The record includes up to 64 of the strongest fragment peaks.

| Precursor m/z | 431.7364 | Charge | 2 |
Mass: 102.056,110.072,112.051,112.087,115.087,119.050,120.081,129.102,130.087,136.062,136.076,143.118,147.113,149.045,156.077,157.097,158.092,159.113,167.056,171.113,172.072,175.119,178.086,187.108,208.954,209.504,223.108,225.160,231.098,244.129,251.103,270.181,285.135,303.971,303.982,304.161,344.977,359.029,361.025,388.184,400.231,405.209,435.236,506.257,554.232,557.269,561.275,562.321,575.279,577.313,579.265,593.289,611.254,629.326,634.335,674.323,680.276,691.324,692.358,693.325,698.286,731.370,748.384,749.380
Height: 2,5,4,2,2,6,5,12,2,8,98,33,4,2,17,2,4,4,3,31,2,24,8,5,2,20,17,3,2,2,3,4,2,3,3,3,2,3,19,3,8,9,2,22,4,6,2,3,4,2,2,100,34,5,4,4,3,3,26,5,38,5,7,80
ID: LGVSTTER [firm]
Theoretical neutral mass: 861.4556 Da; Error: +3.1 ppm; Cleavages seen: 7 of 7; From protein: Methionine--tRNA ligase, mitochondrial (Mars2, Q499X9); Protein positions: 532-539; Observed mass: 861.458 Da; Residues the ladder does not order: none
Annotation: 102.056 imm(E), 112.087 imm(R-NH3), 129.102 int GV-CO, 143.118 a2, 157.097 int GV, 158.092 y1-NH3, 159.113 int VS-CO, 171.113 b2, 175.119 y1, 187.108 int VS, 231.098 int TE, 244.129 int GVS, 270.181 b3, 304.161 y2, 388.184 y3-NH3, 405.209 y3, 506.257 y4, 575.279 y5-H2O, 593.289 y5, 692.358 y6, 731.370 y7-H2O, 749.380 y7

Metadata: Organism: Mus musculus. Peptides were produced with trypsin as the protease. For these spectra the fragmentation method was HCD.